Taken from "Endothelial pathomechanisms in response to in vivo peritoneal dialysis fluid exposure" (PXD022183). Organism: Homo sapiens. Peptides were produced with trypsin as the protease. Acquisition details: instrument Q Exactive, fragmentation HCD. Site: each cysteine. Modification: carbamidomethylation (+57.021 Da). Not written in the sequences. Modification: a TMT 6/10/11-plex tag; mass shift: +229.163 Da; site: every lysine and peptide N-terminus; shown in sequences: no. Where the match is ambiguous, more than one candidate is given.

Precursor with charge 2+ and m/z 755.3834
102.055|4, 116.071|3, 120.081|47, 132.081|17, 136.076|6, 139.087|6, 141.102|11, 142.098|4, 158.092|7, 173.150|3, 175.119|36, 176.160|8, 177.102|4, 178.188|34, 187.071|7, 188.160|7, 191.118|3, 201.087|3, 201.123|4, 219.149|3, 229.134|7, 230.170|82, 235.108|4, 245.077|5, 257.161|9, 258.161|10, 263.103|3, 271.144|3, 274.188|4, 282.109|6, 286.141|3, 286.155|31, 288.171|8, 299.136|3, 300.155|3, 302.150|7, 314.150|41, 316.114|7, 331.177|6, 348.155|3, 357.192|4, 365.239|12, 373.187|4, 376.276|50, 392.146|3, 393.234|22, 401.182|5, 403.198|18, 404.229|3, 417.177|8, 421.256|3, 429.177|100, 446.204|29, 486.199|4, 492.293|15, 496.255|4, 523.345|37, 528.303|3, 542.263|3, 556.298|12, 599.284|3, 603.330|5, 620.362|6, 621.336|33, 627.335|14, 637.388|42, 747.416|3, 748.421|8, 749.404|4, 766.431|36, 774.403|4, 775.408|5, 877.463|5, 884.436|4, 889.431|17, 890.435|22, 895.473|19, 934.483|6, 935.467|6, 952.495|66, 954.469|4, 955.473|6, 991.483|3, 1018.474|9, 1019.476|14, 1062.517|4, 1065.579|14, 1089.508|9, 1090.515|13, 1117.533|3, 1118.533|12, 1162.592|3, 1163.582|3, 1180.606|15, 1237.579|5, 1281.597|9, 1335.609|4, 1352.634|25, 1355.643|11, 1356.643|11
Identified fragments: {"imm E": 102.055, "imm F": 120.081, "imm Y": 136.076, "y1-NH3": 158.092, "y1": 175.119, "cleaved tag": 230.170, "y2-NH3": 257.161, "y2": 274.188, "DEA internal": 316.114, "EAF internal": 348.155, "a1": 365.239, "FDE internal": 392.146, "b1": 393.234, "y3-NH3": 404.229, "y3": 421.256, "y4": 492.293, "a2": 528.303, "b2": 556.298, "y5-H2O": 603.330, "y5": 621.336, "b3": 627.335, "b4": 774.403, "b5": 889.431, "y8": 954.469, "b6": 1018.474, "b7": 1089.508, "y9": 1117.533}
Leading candidate: YYAFDEAFVR (99%)
PTMs: only the fixed ones
Theoretical neutral mass: 1508.7503 Da
Explained intensity: 29%
Backbone bonds with an ion: 9 of 9
Protein's organism: Homo sapiens
Observed mass: 1508.752 Da